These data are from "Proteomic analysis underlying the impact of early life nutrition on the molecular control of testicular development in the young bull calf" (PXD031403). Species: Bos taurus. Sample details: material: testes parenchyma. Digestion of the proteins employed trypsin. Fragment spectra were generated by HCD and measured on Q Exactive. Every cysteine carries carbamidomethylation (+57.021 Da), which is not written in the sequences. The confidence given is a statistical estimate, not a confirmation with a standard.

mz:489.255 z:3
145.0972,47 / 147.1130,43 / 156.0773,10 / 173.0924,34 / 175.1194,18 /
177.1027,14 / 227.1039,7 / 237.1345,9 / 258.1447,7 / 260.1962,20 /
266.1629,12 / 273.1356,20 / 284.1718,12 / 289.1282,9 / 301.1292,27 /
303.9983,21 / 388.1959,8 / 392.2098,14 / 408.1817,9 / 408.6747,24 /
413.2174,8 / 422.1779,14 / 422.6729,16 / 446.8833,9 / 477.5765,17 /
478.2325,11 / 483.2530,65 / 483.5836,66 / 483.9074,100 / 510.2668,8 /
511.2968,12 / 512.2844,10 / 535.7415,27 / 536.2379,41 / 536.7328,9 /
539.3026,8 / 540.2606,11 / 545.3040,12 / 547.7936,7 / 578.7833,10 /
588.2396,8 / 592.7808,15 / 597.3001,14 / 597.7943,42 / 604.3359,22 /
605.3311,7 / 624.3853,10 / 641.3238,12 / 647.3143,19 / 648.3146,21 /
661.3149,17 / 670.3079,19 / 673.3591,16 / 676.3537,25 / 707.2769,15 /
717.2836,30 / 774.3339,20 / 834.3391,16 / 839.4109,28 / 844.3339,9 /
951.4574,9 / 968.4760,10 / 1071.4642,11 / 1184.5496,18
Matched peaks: 175.1194 [y1+] | 545.3040 [y4+] | 673.3591 [y5+] | 547.7936 [y8++] | 604.3359 [y9++] | 392.2098 [y6-H2O++] | 510.2668 [b4-H2O+] | 648.3146 [b5-NH3+] | 388.1959 [b6-H2O++] | 483.2530 [p-H2O+++] | 483.5836 [p-NH3+++]
Suggested sequence: EELRHQQEQLR
Match probability: 0.99
Elemental formula: C60H100N22O21
Bonds covered: 5 of 10
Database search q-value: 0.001
Species: Bos taurus
Observed mass: 1464.743 Da
Likely interfering peptide: HYASEEIK (2+, m/z 488.74): 147.1130 [y1+] | 260.1962 [y2+] | 301.1292 [b2+] | 588.2396 [b5+] | 676.3537 [y6+] | 717.2836 [b6+] | 839.4109 [y7+]